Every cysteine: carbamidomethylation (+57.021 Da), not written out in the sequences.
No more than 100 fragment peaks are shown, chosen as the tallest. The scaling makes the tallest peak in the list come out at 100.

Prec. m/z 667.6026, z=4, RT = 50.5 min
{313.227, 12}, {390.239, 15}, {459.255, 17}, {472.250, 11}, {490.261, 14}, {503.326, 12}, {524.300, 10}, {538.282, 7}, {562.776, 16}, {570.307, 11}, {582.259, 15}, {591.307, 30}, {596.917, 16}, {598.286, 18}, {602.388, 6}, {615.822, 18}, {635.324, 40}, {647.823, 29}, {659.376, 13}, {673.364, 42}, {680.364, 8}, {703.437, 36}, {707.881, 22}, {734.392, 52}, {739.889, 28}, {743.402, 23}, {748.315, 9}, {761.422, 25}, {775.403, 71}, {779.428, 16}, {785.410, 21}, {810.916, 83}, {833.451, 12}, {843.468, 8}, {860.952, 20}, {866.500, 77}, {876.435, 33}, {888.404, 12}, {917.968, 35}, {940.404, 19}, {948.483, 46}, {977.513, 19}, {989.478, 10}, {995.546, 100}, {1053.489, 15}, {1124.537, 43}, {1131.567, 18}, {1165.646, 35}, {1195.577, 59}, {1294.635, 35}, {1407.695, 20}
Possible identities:
1. FQPVYVVDVAAAIVAALKDDGSSM[+15.9949]GK (99%)
Modifications: oxidation on M24
Calculated monoisotopic mass: 2666.3626 Da
Precursor mass error: +7.0 ppm
Explained intensity: 55%
Cleavages seen: 15 of 25
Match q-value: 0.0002
Protein: NADH dehydrogenase [ubiquinone] 1 alpha subcomplex subunit 9, mitochondrial (At2g20360, Q9SK66)
Protein positions: 253-278
Organism: Arabidopsis thaliana
Neutral mass: 2666.381 Da
Peaks accounted for: y6 582.26 | y9 940.40 | y10 1053.49 | y11 1124.54 | y11^2 562.78 | y12 1195.58 | y12^2 598.29 | y13 1294.64 | y13^2 647.82 | y14 1407.70 | y15^2 739.89 | y16^2 775.40 | y17^2 810.92 | y19^2 917.97 | b4 472.25 | b5 635.32 | b6 734.39 | b7 833.45 | b8 948.48 | y8-64 748.32 | y12-64 1131.57 | y13-64^2 615.82 | y15-64^2 707.88 | y16-64^2 743.40 | int. ALK 313.23

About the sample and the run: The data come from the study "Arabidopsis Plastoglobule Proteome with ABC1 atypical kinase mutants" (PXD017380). Sampled organism(s): Arabidopsis thaliana. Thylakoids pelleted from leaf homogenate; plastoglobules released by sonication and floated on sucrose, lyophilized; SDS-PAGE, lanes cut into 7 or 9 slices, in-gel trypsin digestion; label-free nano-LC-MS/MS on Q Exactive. Sample details: strain: Col-0; time: 2.5 weeks growth; medium: soil, 16 hour photoperiod. Digest: trypsin. Data were collected on Q Exactive.